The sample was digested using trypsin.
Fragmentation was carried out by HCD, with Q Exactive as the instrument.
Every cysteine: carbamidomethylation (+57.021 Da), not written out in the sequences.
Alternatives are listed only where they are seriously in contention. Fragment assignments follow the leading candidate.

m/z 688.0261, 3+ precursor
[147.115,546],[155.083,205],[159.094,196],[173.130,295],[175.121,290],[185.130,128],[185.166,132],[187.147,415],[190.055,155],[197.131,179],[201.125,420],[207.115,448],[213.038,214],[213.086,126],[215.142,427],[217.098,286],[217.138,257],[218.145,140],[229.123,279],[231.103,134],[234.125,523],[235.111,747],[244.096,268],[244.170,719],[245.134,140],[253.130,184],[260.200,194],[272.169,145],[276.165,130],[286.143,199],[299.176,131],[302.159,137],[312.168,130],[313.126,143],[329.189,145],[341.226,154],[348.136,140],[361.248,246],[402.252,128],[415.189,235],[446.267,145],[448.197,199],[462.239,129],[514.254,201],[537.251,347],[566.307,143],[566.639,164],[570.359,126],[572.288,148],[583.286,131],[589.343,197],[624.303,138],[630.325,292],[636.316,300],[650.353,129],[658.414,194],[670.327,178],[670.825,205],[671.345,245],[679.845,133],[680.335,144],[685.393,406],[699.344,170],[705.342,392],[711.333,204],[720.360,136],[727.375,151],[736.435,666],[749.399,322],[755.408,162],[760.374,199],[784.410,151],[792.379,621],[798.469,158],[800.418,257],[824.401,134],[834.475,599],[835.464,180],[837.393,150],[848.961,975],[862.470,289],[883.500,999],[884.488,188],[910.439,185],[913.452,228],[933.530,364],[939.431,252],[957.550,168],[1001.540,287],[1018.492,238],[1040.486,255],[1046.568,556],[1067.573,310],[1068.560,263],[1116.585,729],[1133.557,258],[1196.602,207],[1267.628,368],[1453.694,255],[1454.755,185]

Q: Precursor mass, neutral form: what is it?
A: Computed: 2061.056 Da. Method: (m/z − 1.00728) × 3.

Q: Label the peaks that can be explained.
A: 147.12 y(1); 207.12 a(2); 217.10 b(2)-H2O; 235.11 b(2); 244.17 y(2); 348.14 b(3)-H2O; 566.31 y(16)^3; 566.64 y(16)^3 M+1; 570.36 y(5); 630.33 int(PGFKAE); 680.34 b(13)-H2O^2; 685.39 y(6); 800.42 y(15)^2; 848.96 y(16)^2; 1067.57 y(10); 1196.60 y(11); 1267.63 y(12)

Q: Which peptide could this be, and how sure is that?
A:
1. FSMPGFKAEGPEVDVNLPK	99%